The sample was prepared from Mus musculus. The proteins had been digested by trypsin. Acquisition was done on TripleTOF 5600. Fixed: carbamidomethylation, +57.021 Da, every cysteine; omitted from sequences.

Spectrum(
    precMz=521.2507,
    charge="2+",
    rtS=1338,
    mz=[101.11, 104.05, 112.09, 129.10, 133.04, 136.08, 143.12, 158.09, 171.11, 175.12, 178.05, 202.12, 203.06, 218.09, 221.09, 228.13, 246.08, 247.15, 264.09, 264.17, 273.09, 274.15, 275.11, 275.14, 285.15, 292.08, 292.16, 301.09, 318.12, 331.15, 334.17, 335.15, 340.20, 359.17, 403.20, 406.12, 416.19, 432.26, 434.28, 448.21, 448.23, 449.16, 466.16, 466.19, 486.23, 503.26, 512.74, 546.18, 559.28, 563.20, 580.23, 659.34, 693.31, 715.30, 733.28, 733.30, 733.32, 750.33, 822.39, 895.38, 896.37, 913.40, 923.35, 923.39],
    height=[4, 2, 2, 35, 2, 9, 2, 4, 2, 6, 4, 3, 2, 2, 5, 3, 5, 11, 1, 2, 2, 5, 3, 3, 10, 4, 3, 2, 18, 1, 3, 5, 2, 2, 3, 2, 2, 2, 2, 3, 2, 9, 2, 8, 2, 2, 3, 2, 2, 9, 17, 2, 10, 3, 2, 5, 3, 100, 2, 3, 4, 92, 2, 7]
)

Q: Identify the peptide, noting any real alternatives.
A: KYGLNMCR
How sure: confident
Not ruled out: n/a

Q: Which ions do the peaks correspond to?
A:
a1	101.11
Imm-M	104.05
Imm-C(cam)	133.04
Imm-Y	136.08
y1-NH3	158.09
y1	175.12
YG internal	221.09
LN internal	228.13
a2	264.17
b2-H2O	274.15
b2-NH3	275.14
GLN internal	285.15
MC internal	292.08
b2	292.16
y2-NH3	318.12
y2	335.15
LNM internal	359.17
NMC internal	406.12
y3-NH3	449.16
y3	466.19
precursor-NH3 2+	512.74
b5-NH3	559.28
y4-NH3	563.20
y4	580.23
y5	693.31
y6-NH3	733.30
y6	750.33
y7-NH3	896.37
y7	913.40

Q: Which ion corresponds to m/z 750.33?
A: The ion y6 gives the peak at m/z 750.33; it corresponds to the last 6 residues (GLNMCR), charge 1+.

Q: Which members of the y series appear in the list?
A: y1, y2, y3, y4, y5, y6 and y7.